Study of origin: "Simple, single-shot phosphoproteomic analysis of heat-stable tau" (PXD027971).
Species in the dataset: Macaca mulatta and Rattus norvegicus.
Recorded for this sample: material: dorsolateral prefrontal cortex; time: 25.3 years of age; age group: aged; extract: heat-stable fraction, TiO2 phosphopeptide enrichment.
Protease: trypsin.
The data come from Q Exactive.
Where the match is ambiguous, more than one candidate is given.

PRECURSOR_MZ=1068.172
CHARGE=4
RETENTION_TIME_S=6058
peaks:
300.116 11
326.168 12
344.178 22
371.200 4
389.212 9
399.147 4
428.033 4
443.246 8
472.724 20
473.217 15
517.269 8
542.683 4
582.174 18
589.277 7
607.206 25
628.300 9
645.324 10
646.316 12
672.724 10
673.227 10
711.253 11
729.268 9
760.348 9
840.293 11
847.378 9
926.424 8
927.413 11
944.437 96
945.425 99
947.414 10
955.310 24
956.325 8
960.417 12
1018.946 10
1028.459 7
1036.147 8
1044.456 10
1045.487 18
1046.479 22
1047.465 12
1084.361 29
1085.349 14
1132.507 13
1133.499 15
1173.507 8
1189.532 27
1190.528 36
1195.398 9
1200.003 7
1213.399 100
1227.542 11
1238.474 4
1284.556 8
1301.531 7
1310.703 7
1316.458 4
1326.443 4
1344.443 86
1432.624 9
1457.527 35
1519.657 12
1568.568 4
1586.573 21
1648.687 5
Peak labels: y3 = 389.212 | y4 = 517.269 | y5 = 645.324 | y6 = 760.348 | y7 = 847.378 | y8 = 944.437 | y8++ = 472.724 | y9 = 1045.487 | y10 = 1132.507 | y11 = 1189.532 | y13 = 1432.624 | y14 = 1519.657 | y15 = 1648.687 | b6 = 711.253 | b7 = 840.293 | b8 = 955.310 | b9 = 1084.361 | b9++ = 542.683 | b10 = 1213.399 | b10++ = 607.206 | b11 = 1344.443 | b11++ = 672.724 | b12 = 1457.527 | b12++ = 729.268 | b13 = 1586.573 | y3-H2O = 371.200 | y5-NH3 = 628.300 | y8-H2O = 926.424 | y8-NH3 = 927.413 | y9-NH3 = 1028.459 | b10-H2O = 1195.398 | b11-H2O = 1326.443 | b13-H2O = 1568.568 | int. PSD = 300.116 | int. LET-H2O = 326.168 | int. LET = 344.178 | b11++ M+1 = 673.227 | y11 M+1 = 1190.528
Ranked matches:
1) DLHDDDEDEEMLETADGESMNTEESN[Deamidated]QGSTPSDQQQNK (fair, 70%)
2) DLHDDDEDEEMLETADGESMNTEESNQ[Deamidated]GSTPSDQQQNK (speculative, 20%)
The fragments leave the site open.
Protein: Protein phosphatase 1 regulatory inhibitor subunit 2 (PPP1R2, F6T1H7)
Neutral mass: 4268.659 Da